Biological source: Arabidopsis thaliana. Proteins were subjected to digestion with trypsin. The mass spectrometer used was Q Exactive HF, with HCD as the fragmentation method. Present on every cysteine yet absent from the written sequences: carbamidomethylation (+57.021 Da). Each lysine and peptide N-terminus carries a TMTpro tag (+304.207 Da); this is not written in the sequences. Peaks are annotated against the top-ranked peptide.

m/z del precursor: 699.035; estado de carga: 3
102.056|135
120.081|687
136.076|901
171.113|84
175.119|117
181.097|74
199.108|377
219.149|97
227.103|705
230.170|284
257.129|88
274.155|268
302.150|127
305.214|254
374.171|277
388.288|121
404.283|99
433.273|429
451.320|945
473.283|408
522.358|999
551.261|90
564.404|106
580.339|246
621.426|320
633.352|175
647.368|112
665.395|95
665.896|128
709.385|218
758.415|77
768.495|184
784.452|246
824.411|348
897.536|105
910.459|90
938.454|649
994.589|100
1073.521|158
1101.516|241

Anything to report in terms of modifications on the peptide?
No, none to report.

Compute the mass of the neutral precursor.
With 1.00728 as the proton mass, (m/z − 1.00728) × 3 = 2094.083 Da.

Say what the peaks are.
451.320 is y1 +K, 522.358 is y2 +A, 621.426 is y3 +V, 768.495 is y4 +F, 897.536 is y5 +E, 994.589 is y6 +P, 433.273 is b1 +Q, 580.339 is b2 +F, 709.385 is b3 +E, 824.411 is b4 +D, 938.454 is b5 +N, 1101.516 is b6 +Y, 910.459 is a5, 1073.521 is a6, 171.113 is VA internal, 199.108 is PE-CO internal, 227.103 is PE internal, 374.171 is PEF internal, 102.056 is immonium E, 120.081 is immonium F, 136.076 is immonium Y, 305.214 is intact tag

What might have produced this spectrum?
QFEDNYPEFVAK 99%

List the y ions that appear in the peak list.
y1, y2, y3, y4, y5 and y6.

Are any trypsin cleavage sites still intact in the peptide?
Count: 0.